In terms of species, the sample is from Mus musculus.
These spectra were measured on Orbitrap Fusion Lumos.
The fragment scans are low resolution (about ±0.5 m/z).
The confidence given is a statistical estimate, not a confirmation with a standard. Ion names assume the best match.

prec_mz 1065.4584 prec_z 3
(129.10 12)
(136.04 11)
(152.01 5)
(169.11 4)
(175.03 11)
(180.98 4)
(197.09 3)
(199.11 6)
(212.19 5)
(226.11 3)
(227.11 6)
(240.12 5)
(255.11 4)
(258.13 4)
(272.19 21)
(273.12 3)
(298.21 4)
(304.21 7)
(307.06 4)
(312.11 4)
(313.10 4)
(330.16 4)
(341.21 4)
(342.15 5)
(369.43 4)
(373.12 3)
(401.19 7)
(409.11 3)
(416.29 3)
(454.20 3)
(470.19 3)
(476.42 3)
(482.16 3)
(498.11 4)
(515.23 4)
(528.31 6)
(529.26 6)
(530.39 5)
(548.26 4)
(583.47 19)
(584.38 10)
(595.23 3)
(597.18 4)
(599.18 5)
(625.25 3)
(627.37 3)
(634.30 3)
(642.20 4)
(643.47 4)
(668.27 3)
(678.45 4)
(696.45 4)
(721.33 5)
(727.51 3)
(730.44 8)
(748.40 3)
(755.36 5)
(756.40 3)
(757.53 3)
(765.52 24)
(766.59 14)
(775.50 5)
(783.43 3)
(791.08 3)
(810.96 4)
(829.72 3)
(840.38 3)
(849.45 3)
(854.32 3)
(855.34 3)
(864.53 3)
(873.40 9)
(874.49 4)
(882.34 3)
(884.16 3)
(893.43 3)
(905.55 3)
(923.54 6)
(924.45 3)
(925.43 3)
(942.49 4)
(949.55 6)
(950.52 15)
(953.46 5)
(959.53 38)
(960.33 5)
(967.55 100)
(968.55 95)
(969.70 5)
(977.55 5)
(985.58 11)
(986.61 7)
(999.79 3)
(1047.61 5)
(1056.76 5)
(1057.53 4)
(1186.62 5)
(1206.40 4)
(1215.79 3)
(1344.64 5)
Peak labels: 175.03 (y1), 304.21 (y2), 401.19 (y3), 515.23 (y4), 873.40 (y7), 197.09 (b2), 627.37 (b6), 854.32 (b8), 967.55 (b9), 1186.62 (y10-H3PO4), 1344.64 (y12-H3PO4), 950.52 (b9-NH3), 169.11 (a2), 298.21 (a3), 874.49 (y7 13C)
Best match: VPEDGENLIESEKPNTSAES(+79.97)DTEQNPER (75%); alternatively VPEDGENLIESEKPNTSAESDT(+79.97)EQNPER (20%)
Too few site-determining ions to place the modification firmly.
From protein: Protein unc-79 homolog (Unc79, Q0KK59)